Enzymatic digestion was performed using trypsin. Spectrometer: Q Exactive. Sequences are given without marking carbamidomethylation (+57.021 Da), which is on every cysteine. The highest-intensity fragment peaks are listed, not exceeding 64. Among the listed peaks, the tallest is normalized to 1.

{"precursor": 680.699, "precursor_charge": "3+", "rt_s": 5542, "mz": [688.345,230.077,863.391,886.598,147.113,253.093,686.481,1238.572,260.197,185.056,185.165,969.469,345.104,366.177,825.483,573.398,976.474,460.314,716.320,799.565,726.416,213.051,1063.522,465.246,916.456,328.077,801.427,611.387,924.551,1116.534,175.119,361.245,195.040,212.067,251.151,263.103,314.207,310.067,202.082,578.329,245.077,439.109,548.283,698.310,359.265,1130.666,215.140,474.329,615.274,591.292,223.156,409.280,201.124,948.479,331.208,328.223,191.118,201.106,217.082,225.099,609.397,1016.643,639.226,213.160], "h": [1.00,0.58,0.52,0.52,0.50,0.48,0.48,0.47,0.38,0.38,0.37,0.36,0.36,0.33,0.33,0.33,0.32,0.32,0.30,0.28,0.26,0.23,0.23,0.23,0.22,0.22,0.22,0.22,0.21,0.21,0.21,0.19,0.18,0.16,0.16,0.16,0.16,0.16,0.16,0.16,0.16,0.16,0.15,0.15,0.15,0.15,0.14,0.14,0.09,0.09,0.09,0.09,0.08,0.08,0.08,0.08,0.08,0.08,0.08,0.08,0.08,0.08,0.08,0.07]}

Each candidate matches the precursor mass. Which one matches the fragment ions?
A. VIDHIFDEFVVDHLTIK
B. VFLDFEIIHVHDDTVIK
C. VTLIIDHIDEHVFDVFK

(A)
Totals of matched b and y ions: 13 for A, 4 for B and 3 for C.

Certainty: firm, 99%
Ion assignments: 147.113 is y1, 185.165 is a2, 213.160 is b2, 260.197 is y2, 328.223 is LTI internal, 361.245 is y3, 366.177 is IDH internal, 465.246 is b4, 474.329 is y4, 578.329 is b5, 611.387 is y5, 726.416 is y6, 825.483 is y7, 924.551 is y8, 969.469 is b8, 1116.534 is b9